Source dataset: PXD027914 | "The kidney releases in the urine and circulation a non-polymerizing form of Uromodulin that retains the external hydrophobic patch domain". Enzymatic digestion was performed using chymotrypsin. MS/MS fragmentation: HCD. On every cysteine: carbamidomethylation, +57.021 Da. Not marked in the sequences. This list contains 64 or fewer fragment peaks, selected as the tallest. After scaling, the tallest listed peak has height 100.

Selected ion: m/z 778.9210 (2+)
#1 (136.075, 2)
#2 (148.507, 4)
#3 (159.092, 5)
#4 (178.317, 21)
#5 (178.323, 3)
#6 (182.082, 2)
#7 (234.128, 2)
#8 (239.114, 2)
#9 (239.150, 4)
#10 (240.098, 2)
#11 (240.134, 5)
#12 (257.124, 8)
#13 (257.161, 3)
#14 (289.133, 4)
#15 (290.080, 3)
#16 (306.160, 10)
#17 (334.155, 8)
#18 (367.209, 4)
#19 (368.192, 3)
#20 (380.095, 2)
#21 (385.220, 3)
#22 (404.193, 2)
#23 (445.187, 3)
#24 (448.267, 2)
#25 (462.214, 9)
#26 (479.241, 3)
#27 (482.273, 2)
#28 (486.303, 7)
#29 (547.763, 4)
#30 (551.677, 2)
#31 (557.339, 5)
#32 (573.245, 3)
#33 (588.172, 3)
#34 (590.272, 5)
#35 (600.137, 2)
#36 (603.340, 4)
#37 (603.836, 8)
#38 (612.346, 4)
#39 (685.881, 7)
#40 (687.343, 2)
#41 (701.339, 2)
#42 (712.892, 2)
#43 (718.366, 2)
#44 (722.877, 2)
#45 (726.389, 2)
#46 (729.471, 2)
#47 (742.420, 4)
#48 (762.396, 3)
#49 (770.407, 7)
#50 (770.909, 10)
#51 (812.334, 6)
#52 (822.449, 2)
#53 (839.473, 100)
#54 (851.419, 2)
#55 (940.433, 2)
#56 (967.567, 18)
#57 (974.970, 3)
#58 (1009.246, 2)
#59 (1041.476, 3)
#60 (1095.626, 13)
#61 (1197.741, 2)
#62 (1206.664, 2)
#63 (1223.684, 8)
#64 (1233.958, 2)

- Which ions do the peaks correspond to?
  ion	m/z
y4	486.303
y5 +A	557.339
y7 +GQ	742.420
y8 +P	839.473
y9 +K	967.567
y10 +Q	1095.626
y11 +Q	1223.684
y11++	612.346
y12++ +F	685.881
b2 +WF	334.155
b3 +Q	462.214
b4 +Q	590.272
b5 +K	718.366
y8-NH3	822.449
y11-NH3	1206.664
y11-H2O++	603.340
y11-NH3++	603.836
b3-NH3	445.187
b4-NH3	573.245
b5-NH3	701.339
a2	306.160
precursor-NH3++	770.407
int(QQ)	257.124
int(QK)	257.161
int(QQK)	385.220
int(FQQ)	404.193
int(QQKP)	482.273
W immonium	159.092
precursor-NH3++ isotope	770.909

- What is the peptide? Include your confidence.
  - WFQQKPGQAPRTL | 99%

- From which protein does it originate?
  Immunoglobulin lambda variable 7-46 (IGLV7-46, A0A075B6I9), residues 56 to 68.

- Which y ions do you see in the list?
  y4, y5, y7, y8, y9, y10, y11 and y12.

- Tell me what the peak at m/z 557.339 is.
  What appears at m/z 557.339 is y5, namely the last 5 residues (APRTL), charge 1+.